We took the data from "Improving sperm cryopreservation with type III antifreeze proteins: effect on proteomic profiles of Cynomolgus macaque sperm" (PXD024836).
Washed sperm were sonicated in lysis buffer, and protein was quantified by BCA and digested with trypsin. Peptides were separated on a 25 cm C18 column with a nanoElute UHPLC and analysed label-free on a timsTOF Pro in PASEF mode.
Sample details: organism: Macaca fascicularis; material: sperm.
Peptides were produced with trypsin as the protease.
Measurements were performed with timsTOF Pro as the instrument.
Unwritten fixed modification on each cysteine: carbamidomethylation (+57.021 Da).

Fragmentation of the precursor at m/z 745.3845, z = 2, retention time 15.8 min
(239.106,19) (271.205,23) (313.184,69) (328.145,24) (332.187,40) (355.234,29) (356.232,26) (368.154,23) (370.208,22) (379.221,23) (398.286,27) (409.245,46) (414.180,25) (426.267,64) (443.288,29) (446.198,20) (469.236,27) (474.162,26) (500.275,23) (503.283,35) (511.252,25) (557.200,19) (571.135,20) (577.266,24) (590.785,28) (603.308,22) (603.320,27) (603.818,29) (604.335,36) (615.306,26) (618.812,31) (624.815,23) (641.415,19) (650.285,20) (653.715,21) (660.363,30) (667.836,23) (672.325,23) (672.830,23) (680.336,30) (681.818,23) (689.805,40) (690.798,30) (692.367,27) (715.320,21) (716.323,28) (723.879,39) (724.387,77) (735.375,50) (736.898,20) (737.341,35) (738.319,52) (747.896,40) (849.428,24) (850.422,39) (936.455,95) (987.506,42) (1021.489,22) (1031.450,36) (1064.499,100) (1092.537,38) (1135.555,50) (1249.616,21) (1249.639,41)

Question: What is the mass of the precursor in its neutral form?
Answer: 1488.754 Da, where the mass equals 2 times (m/z − 1.00728).

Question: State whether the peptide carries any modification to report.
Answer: Yes. To be listed: carbamylation on K10.

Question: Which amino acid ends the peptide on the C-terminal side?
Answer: Lysine, K.

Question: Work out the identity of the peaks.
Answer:
y(3) +GQK: 332.187
y(4) +K(carb): 503.283
y(5) +T: 604.335
y(6) +M: 735.375
y(7) +N: 849.428
y(8) +S: 936.455
y(9) +Q: 1064.499
y(10) +A: 1135.555
y(11) 2+ +L: 624.815
b(3) +LQL: 355.234
b(4) +A: 426.267
b(9): 987.506
b(12) 2+ +K(carb)GQ: 672.325
y(12)-NH3 2+: 680.336
b(4)-NH3: 409.245
internal QLA: 313.184
b(12) 2+ isotope: 672.830

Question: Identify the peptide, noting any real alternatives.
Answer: LQLAQSNMTK(carb)GQK 85% or something else 15%